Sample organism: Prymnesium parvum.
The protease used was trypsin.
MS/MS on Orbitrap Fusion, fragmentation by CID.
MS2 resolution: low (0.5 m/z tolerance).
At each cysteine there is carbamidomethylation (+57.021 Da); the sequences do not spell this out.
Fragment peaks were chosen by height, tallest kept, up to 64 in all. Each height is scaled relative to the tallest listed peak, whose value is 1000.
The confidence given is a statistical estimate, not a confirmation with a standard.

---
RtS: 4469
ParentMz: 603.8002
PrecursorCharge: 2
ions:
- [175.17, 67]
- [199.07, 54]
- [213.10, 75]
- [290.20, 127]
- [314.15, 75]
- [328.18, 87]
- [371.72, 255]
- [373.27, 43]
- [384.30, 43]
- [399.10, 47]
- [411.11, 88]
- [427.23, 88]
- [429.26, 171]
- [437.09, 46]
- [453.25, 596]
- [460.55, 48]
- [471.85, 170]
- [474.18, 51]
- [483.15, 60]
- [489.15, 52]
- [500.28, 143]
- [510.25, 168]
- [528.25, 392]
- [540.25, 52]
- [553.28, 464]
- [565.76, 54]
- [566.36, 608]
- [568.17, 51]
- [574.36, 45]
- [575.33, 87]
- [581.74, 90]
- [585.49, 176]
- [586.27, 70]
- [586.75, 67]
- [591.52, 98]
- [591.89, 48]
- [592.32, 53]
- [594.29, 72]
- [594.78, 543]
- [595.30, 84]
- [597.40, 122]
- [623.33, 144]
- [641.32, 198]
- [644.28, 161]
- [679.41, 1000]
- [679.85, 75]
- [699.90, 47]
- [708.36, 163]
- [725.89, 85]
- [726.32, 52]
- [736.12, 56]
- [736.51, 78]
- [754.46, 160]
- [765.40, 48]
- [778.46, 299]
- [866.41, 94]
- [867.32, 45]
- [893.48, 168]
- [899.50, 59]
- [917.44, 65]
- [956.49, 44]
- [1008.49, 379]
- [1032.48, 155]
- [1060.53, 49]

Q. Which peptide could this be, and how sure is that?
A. TPDDVLLYDR 99%

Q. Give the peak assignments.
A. {"y1": 175.17, "b2": 199.07, "y2": 290.20, "b3": 314.15, "b4-H2O": 411.11, "b4": 429.26, "y3": 453.25, "a5": 500.28, "b5-H2O": 510.25, "b5": 528.25, "y9++": 553.28, "y4": 566.36, "p-H2O++": 594.78, "b6-H2O": 623.33, "b6": 641.32, "y5": 679.41, "b7-H2O": 736.51, "b7": 754.46, "y6": 778.46, "y7": 893.48, "b8-H2O": 899.50, "b8": 917.44, "y8": 1008.49, "b9": 1032.48}

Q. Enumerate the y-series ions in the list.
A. y1, y2, y3, y4, y5, y6, y7, y8 and y9.